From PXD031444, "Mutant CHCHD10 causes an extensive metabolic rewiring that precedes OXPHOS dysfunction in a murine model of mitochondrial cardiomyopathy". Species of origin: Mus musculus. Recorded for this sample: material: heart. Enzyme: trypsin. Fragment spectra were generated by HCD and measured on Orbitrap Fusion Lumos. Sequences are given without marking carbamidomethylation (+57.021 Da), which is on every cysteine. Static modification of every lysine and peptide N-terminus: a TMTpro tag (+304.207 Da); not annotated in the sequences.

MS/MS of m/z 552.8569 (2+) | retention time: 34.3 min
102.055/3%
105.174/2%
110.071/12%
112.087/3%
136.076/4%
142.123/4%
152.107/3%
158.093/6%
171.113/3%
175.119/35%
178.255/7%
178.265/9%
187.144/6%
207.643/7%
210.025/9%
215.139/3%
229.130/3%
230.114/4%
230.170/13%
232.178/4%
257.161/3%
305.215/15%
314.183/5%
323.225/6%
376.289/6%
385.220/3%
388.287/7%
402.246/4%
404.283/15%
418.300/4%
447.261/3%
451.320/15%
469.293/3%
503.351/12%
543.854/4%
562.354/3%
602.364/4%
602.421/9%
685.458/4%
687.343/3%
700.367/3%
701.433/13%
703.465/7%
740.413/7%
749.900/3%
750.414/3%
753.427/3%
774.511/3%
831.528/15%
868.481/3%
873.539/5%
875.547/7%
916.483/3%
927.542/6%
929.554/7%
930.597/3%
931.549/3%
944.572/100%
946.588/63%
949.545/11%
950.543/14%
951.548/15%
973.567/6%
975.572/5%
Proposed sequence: VVVTAGVR
Assignment confidence: confident
Lower-ranked matches: none
Modifications: only the fixed ones
Cleavages seen: 7 of 7
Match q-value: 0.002
Organism: Mus musculus
What each peak is:
102.055/3% (?)
105.174/2% (?)
110.071/12% (?)
112.087/3% (immonium R-NH3)
136.076/4% (?)
142.123/4% (?)
152.107/3% (?)
158.093/6% (y1-NH3)
171.113/3% (?)
175.119/35% (y1)
178.255/7% (?)
178.265/9% (?)
187.144/6% (?)
207.643/7% (?)
210.025/9% (?)
215.139/3% (?)
229.130/3% (?)
230.114/4% (TAG internal)
230.170/13% (?)
232.178/4% (?)
257.161/3% (y2-NH3)
305.215/15% (whole tag)
314.183/5% (y3-NH3)
323.225/6% (?)
376.289/6% (a1)
385.220/3% (y4-NH3)
388.287/7% (?)
402.246/4% (y4)
404.283/15% (b1)
418.300/4% (?)
447.261/3% (?)
451.320/15% (?)
469.293/3% (?)
503.351/12% (b2)
543.854/4% (parent-H2O++)
562.354/3% (?)
602.364/4% (y6)
602.421/9% (b3)
685.458/4% (b4-H2O)
687.343/3% (?)
700.367/3% (?)
701.433/13% (y7)
703.465/7% (b4)
740.413/7% (?)
749.900/3% (?)
750.414/3% (?)
753.427/3% (?)
774.511/3% (b5)
831.528/15% (b6)
868.481/3% (?)
873.539/5% (?)
875.547/7% (?)
916.483/3% (?)
927.542/6% (?)
929.554/7% (?)
930.597/3% (b7)
931.549/3% (?)
944.572/100% (?)
946.588/63% (?)
949.545/11% (?)
950.543/14% (?)
951.548/15% (?)
973.567/6% (?)
975.572/5% (?)